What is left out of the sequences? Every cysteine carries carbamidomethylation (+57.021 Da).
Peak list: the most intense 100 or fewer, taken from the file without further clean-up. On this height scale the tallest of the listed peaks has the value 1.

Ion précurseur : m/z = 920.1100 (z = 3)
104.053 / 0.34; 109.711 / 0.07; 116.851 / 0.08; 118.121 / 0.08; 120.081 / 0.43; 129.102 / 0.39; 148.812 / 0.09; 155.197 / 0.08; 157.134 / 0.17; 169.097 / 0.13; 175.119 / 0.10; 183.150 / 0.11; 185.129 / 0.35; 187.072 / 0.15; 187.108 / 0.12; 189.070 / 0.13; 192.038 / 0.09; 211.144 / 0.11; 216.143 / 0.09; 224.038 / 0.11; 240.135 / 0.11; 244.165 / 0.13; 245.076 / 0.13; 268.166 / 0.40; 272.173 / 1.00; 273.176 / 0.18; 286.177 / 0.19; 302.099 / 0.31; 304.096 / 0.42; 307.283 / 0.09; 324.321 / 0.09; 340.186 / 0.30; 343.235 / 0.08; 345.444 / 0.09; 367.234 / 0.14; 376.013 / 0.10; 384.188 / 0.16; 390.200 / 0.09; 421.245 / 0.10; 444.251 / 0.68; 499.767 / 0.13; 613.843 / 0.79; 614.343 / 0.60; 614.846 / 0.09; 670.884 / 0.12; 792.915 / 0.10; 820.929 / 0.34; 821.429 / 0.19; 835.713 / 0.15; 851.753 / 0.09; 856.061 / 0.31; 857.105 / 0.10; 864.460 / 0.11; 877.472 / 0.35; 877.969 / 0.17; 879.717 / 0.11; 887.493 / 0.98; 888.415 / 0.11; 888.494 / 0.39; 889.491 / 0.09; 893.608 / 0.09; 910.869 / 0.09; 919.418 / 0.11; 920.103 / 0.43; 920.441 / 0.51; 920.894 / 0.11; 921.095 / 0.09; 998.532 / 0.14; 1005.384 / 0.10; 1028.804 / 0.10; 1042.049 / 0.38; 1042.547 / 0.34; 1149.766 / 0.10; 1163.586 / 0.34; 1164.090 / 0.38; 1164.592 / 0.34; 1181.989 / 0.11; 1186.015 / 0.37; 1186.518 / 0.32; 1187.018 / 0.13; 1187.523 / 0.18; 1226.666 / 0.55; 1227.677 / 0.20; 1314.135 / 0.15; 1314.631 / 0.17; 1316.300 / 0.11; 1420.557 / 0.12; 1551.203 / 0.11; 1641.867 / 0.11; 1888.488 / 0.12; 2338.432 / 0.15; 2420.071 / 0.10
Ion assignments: 175.12 [y1 +R] | 887.49 [y8] | 444.25 [y8^2] | 1226.67 [y11 +PLE] | 613.84 [y11^2] | 820.93 [y15^2] | 877.47 [y16^2 +L] | 998.53 [y18^2 +EL] | 1042.05 [y19^2 +S] | 1163.59 [y22^2 +GGE] | 1314.14 [y25^2 +GDE] | 189.07 [b2 +MG] | 304.10 [b3 +D] | 1005.38 [b10] | 499.77 [y9-H2O^2] | 920.10 [precursor^3] | 302.10 [internal GDE] | 340.19 [internal PLE] | 104.05 [immonium M] | 614.34 [y11^2 iso1] | 614.85 [y11^2 iso2] | 821.43 [y15^2 iso1] | 877.97 [y16^2 iso1] | 888.49 [y8 iso1] | 889.49 [y8 iso2] | 920.44 [precursor^3 iso1] | 1042.55 [y19^2 iso1] | 1164.09 [y22^2 iso1] | 1164.59 [y22^2 iso2] | 1227.68 [y11 iso1] | 1314.63 [y25^2 iso1]
Top hit: MGDEGGESELLGEDLPLEPSVTKAER
Reliability: 0.90
Modifications: none
Formula: C115H188N30O46S
Precursor error: +2.4 ppm
Explained intensity: 52%
Bond coverage: 11 of 25
Protein match: C-Jun-amino-terminal kinase-interacting protein 4 (SPAG9, O60271)
Location: 1283-1308
Species: Homo sapiens
Measured neutral mass: 2757.308 Da
Residues whose order the peaks leave open: G5-E7, E9-L10, G12-L15, P16-E18, P19-E25

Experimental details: Species: Homo sapiens. The sample: strain: K562; material: cytoplasmic fraction; extract: total protein; method: nanoLC-MS/MS Q Exactive Plus, data-dependent. Protease: trypsin. The fragments were produced by HCD.